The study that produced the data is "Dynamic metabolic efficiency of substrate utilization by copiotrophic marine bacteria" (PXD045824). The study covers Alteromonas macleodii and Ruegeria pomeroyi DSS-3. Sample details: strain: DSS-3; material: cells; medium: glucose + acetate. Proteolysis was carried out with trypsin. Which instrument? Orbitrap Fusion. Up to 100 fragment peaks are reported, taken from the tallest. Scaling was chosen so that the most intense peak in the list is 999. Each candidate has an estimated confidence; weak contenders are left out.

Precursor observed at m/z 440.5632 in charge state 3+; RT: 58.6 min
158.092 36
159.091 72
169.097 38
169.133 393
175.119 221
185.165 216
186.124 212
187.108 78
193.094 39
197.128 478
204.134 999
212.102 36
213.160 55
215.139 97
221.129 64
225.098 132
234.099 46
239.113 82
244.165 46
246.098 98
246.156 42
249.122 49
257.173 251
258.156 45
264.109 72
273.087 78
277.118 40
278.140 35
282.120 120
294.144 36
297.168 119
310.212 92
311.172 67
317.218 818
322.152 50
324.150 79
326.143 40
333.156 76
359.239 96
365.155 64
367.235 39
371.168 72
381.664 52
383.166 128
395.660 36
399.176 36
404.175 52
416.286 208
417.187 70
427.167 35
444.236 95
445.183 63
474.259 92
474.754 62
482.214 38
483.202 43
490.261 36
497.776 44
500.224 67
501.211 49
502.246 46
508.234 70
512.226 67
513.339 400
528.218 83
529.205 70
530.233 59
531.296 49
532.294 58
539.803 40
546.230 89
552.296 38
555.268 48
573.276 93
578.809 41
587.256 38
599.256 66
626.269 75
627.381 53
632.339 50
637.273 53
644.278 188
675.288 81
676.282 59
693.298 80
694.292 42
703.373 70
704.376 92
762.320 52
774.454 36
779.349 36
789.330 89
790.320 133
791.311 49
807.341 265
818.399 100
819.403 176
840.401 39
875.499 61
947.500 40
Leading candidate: YGSHTFNPVIGK
P(correct): 99%
Formula: C61H90N16O17; Error: +0.6 ppm; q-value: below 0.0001; From protein: Uncharacterized protein (SPO0504a, V5V0I8); Residues: 72-83; Species: Ruegeria pomeroyi; Measured neutral mass: 1318.668 Da; Order taken from the database: G2-H4, G11-K12
Fragment matches: y2-H2O 186.12 | y2-NH3 187.11 | a2 193.09 | y2 204.13 | y5²⁺ 257.17 | int GSH-H2O 264.11 | int GSH 282.12 | int PVI 310.21 | int NPV 311.17 | y3 317.22 | int SHT 326.14 | int PVIG 367.24 | int GSHT 383.17 | b7-NH3²⁺ 395.66 | b7²⁺ 404.18 | y4 416.29 | a4 417.19 | b4 445.18 | y9-H2O²⁺ 497.78 | int HTFN 500.22 | y5 513.34 | b5-H2O 528.22 | b5 546.23 | y11²⁺ 578.81 | y6 627.38 | b6-H2O 675.29 | b6 693.30 | y7 774.45 | a7 779.35 | b7-H2O 789.33 | b7-NH3 790.32 | b7 807.34 | y8 875.50